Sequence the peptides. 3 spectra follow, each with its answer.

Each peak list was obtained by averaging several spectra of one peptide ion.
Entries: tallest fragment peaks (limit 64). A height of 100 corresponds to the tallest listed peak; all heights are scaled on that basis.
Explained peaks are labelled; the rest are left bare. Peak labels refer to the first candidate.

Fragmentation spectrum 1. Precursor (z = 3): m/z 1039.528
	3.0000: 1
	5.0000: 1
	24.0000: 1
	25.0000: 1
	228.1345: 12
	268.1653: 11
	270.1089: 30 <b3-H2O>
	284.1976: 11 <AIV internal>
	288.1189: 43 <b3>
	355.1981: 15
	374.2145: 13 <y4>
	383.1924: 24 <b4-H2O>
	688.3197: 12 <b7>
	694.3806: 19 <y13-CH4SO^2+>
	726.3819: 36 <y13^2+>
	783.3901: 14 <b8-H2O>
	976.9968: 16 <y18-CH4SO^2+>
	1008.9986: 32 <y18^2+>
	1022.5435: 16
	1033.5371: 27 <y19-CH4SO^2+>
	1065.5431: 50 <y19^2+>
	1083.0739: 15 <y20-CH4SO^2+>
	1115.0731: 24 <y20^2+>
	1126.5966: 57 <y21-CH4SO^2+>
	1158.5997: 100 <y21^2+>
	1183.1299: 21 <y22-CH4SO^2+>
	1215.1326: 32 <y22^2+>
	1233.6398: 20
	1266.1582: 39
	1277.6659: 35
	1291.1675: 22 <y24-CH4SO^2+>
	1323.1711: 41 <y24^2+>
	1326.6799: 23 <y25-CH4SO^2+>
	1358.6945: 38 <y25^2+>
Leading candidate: GETLADTISVISTYVDAIVM(ox)RHPQEGAAR
How sure: high

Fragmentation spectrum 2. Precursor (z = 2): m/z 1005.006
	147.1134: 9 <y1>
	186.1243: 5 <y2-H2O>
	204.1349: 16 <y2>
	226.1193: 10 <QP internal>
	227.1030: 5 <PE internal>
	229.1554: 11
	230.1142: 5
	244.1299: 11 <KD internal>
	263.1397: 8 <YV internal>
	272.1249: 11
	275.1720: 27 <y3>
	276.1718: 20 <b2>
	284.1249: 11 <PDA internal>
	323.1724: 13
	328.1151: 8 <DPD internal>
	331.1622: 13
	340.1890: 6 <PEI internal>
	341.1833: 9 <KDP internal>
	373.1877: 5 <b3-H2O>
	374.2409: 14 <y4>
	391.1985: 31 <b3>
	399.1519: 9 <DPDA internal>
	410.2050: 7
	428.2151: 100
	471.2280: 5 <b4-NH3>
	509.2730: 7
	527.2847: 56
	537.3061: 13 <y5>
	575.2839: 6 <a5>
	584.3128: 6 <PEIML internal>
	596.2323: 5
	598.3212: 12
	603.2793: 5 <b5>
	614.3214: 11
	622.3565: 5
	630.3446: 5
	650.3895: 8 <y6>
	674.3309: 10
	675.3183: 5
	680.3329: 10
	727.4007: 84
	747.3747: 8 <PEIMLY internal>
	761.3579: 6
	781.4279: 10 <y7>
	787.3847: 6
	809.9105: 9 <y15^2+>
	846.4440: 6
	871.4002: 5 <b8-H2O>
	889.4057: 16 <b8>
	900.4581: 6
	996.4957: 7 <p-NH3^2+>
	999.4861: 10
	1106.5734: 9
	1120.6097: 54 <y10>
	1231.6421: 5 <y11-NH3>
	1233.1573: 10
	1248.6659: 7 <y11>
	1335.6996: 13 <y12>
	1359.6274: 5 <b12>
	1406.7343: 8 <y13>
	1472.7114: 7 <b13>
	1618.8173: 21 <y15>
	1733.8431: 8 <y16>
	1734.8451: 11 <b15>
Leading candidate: FKDPDASQPEIMLYVAGK
How sure: very high

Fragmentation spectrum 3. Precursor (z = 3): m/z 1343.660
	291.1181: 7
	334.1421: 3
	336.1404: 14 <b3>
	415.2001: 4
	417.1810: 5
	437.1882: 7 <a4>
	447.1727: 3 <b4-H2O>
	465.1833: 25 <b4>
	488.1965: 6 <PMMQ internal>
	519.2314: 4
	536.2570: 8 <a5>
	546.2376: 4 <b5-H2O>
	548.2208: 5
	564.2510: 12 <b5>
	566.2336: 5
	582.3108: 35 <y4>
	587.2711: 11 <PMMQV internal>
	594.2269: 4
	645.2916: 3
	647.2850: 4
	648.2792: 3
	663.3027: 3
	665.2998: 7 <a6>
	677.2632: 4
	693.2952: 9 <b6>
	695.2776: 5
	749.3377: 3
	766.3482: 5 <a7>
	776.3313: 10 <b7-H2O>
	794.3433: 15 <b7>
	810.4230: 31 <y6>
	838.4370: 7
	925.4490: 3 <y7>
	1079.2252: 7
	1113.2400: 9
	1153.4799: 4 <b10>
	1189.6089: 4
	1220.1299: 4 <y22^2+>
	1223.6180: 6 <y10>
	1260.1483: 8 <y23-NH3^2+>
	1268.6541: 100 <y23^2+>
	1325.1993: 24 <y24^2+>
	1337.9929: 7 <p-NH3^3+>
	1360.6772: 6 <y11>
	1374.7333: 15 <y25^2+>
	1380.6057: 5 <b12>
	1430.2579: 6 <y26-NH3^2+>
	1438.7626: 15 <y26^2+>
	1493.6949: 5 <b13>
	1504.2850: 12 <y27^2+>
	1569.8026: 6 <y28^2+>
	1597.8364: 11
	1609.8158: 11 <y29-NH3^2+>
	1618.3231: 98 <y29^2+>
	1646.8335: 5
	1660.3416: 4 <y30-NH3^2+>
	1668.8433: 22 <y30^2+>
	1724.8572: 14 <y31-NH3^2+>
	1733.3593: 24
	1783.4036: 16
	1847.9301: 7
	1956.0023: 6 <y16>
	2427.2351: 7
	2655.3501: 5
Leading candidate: GFMEVETPMMQVIPGGAAARPFITHHNALDLDMYLR
How sure: very high

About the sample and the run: This sample is of Escherichia coli origin. Precursors were fragmented using HCD.